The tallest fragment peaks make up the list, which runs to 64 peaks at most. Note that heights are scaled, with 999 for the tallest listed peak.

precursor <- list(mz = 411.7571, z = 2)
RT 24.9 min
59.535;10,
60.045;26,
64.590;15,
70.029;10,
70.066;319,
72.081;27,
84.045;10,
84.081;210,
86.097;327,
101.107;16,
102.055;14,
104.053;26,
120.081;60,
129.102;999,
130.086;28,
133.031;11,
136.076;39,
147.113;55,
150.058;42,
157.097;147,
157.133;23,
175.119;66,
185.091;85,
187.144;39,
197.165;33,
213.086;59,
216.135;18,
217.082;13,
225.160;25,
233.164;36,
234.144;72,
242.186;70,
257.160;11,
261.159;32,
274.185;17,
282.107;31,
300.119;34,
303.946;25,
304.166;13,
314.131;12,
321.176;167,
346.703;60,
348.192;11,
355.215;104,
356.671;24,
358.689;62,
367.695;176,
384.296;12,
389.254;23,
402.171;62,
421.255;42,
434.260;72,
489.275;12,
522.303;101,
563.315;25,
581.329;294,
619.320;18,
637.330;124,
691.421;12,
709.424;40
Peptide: LKFLSSK
Estimated confidence: almost certain, 99%
Also possible: none
Modified residues: none | Formula: C39H67N9O10 | Share of listed intensity explained: 59% | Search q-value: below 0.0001 | From protein: AMP deaminase 1 (Ampd1, Q3V1D3) | Taxon: Mus musculus | Measured neutral mass: 821.500 Da
Identified fragments: {"60.045": "imm S", "84.081": "imm K-NH3", "86.097": "imm L/I", "101.107": "imm K", "120.081": "imm F", "129.102": "y1-H2O", "130.086": "y1-NH3", "147.113": "y1", "216.135": "y2-H2O", "225.160": "b2-NH3", "234.144": "y2", "242.186": "b2", "321.176": "y3", "346.703": "y6-NH3++", "348.192": "FLS internal", "355.215": "y6++", "389.254": "b3", "434.260": "y4", "563.315": "y5-H2O", "581.329": "y5", "709.424": "y6"}
Apparently also in the isolation window: SPDTFVR [z=2] - y1 175.119, b2 185.091, y2 274.185, b3 300.119, y3 421.255, y4 522.303, y5 637.330

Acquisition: Organism(s): Mus musculus. The digest was prepared with trypsin. The instrument in this experiment was Q Exactive HF; ions were fragmented by HCD.